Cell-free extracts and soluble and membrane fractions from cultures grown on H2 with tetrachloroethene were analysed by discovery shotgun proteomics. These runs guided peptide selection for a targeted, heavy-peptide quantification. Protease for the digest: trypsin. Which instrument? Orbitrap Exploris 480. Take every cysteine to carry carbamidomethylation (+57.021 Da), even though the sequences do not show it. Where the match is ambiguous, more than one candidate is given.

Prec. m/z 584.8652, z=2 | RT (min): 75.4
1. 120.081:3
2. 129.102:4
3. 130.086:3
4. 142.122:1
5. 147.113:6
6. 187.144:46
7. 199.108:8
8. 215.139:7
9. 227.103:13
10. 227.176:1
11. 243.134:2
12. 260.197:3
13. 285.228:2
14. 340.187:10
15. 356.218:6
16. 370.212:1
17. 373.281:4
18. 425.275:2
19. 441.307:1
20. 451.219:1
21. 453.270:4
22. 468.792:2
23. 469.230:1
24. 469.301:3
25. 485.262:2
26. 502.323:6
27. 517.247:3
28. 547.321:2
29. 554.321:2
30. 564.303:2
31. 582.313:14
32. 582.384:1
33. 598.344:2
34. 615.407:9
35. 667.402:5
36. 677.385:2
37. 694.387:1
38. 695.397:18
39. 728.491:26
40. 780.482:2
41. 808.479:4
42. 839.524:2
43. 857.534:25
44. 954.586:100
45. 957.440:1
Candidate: TLPELLELLK
Assignment confidence: confident
Competing matches: none
PTMs: none | Theoretical neutral mass: 1167.7115 Da | Mass error: +3.7 ppm | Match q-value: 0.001
What each peak is: 954.586 y8, 187.144 a2, 728.491 y6, 857.534 y7, 695.397 int PELLEL, 582.313 int PELLE, 227.103 int PE, 340.187 int LPE, 615.407 y5, 199.108 int PE-CO, 215.139 b2, 147.113 y1, 356.218 int ELL, 502.323 y4, 667.402 b6, 453.270 int LPEL, 373.281 y3, 129.102 y1-H2O, 469.301 int LLEL, 260.197 y2, 130.086 y1-NH3, 243.134 int EL, 839.524 y7-H2O, 554.321 b5, 485.262 int ELLE, 468.792 y8-H2O^2, 227.176 int LL